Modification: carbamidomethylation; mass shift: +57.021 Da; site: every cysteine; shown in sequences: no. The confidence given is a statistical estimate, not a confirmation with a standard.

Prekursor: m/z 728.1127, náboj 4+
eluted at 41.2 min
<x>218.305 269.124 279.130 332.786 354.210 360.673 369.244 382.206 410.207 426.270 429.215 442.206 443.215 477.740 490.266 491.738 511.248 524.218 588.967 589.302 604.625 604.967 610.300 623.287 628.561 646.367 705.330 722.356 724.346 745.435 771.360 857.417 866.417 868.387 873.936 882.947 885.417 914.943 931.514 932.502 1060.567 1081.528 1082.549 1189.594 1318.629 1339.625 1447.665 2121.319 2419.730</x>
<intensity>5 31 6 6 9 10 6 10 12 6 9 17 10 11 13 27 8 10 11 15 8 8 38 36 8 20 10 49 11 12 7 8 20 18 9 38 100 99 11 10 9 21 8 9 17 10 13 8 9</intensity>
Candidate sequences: {"NNASHVVYPVPGNLEEEEWVRPVM(+15.99)K": "99%"}
Elemental formula: C129H197N35O40S | Monoisotopic mass: 2908.4178 Da | Mass error: +1.3 ppm | Share of listed intensity explained: 77% | Backbone bonds with an ion: 15 of 24 | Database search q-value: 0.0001 | Source protein: SWI/SNF complex subunit SMARCC2 (SMARCC2, Q8TAQ2)
Peak identities: 269.124 = int PGN; 382.206 = int PGNL; 426.270 = y(4)-64; 443.215 = b(8)^2; 490.266 = y(4); 491.738 = b(9)^2; 511.248 = int PGNLE; 524.218 = b(5); 610.300 = y(15)^3; 623.287 = b(6); 646.367 = y(5); 705.330 = b(7)-17; 722.356 = b(7); 724.346 = y(11)^2; 745.435 = y(6); 857.417 = y(14)-18^2; 866.417 = y(14)^2; 868.387 = b(8)-17; 882.947 = y(15)-64^2; 885.417 = b(8); 914.943 = y(15)^2; 931.514 = y(7); 1060.567 = y(8); 1081.528 = b(10); 1189.594 = y(9); 1318.629 = y(10); 1447.665 = y(11)

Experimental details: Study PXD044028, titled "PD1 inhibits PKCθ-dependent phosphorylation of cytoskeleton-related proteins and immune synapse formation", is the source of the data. This sample is of Homo sapiens origin. The sample: material: primary CD4 T cells; extract: anti-PKCθ immunoprecipitation. The sample was digested using trypsin.